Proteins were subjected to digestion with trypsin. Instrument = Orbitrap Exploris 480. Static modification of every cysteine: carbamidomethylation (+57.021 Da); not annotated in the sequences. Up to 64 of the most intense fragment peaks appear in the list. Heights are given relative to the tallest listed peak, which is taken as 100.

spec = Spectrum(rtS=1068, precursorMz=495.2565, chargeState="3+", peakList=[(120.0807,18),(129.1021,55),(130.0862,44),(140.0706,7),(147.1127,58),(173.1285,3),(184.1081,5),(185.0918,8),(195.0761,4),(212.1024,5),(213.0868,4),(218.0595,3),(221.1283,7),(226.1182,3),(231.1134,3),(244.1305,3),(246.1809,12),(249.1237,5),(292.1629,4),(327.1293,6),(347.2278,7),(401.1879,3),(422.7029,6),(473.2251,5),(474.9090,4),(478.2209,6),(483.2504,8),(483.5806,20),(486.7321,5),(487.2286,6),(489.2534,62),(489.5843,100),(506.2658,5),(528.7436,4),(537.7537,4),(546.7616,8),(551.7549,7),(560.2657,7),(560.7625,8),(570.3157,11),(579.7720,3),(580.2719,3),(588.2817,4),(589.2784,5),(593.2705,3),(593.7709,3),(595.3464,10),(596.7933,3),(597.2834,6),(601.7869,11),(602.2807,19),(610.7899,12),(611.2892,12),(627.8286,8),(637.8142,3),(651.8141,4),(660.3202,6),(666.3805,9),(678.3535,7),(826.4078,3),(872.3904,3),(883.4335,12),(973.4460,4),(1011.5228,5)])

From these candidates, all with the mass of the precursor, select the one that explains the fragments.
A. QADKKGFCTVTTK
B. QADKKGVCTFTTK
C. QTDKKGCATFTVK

C, namely QTDKKGCATFTVK. b and y ions that find a matching peak: 2 for A, 2 for B and 12 for C.

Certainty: 99%
Annotation: 120.0807 (imm F); 129.1021 (y1-H2O); 130.0862 (y1-NH3); 147.1127 (y1); 212.1024 (b2-H2O); 213.0868 (b2-NH3); 218.0595 (int(GC)); 221.1283 (int(TF-CO)); 231.1134 (int(TF-H2O)); 244.1305 (int(DK)); 246.1809 (y2); 249.1237 (int(TF)); 292.1629 (b5-H2O++); 327.1293 (b3-H2O); 347.2278 (y3); 486.7321 (b9-H2O++); 487.2286 (b9-NH3++); 489.2534 (parent-H2O+++); 489.5843 (parent-NH3+++); 506.2658 (y9++); 560.2657 (b10-H2O++); 560.7625 (b10-NH3++); 570.3157 (y10++); 595.3464 (y5); 610.7899 (b11-H2O++); 611.2892 (b11-H2O++ isotope); 627.8286 (y11++); 660.3202 (b12-H2O++); 666.3805 (y6); 678.3535 (y12++); 826.4078 (y7); 872.3904 (b8-NH3); 883.4335 (y8); 973.4460 (b9-NH3); 1011.5228 (y9)